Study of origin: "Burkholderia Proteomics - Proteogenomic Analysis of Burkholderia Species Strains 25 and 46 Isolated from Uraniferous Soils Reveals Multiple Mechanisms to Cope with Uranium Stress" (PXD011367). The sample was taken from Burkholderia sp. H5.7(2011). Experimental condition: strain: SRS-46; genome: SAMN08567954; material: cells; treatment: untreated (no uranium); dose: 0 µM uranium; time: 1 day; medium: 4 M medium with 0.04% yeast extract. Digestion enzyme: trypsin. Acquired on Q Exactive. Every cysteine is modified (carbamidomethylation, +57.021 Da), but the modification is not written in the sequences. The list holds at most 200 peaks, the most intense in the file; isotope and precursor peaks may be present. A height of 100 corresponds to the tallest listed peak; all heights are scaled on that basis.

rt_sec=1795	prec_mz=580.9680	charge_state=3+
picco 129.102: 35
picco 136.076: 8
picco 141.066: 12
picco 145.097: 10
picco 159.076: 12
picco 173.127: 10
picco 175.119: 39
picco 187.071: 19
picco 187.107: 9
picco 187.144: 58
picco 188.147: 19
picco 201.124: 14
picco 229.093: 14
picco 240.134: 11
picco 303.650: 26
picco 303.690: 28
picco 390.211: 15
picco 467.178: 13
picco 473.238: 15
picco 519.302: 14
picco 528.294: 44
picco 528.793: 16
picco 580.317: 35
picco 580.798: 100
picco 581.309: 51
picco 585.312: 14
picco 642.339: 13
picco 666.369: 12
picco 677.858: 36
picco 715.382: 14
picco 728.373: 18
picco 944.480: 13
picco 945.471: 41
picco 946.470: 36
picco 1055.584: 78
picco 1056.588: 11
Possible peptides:
1) ADVTANNPDDQALLKR - 0.90
Modified residues: none; Chemical formula: C72H121N23O27; Calculated mass: 1739.8802 Da; Precursor error: +1.1 ppm; Share of listed intensity explained: 35%; Bonds covered: 6 of 15; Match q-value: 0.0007; Observed mass: 1739.882 Da
Peak identities:
175.119 y1
1055.584 y9
528.294 y9^2+
585.312 y10^2+
642.339 y11^2+
677.858 y12^2+
187.071 b2
159.076 a2
173.127 int(VT-CO)
201.124 int(VT)
229.093 int(NN)
528.793 y9^2+ isotope
1056.588 y9 isotope